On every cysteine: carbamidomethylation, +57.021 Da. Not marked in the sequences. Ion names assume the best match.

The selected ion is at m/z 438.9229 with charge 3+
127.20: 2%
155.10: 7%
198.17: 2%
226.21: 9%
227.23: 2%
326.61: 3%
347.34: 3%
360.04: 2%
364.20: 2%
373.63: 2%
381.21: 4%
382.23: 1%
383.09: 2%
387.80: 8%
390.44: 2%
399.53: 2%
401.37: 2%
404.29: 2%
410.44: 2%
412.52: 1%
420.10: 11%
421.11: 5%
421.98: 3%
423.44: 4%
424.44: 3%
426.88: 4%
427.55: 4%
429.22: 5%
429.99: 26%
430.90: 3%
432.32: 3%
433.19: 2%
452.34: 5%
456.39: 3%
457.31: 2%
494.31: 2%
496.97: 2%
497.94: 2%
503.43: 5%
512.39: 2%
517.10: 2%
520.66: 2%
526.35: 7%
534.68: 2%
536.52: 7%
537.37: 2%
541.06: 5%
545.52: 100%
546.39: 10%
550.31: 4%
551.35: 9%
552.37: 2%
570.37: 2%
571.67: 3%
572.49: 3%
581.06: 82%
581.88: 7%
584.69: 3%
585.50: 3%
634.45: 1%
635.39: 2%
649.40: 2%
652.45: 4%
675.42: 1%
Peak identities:
381.21,y3+ +PHK
452.34,y4+ +A
551.35,y5+ +V
652.45,y6+ +T
496.97,y9++ +LNL
545.52,y10++ +P
581.06,y11++ +A
420.10,y12+++ +P
155.10,b2+ +GP
226.21,b3+ +A
550.31,b6+ +PLN
552.37,y5+ M+1
Ranking:
#1 GPAPLNLTVAPHK [0.99]
Calculated mass: 1313.7456 Da
Intensity explained: 57%

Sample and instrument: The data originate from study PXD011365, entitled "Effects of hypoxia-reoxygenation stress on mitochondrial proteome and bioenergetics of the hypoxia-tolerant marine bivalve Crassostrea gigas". Derived from Magallana gigas. The enzyme used for digestion was trypsin. The fragmentation method was CID. MS2 resolution: low (0.5 m/z tolerance).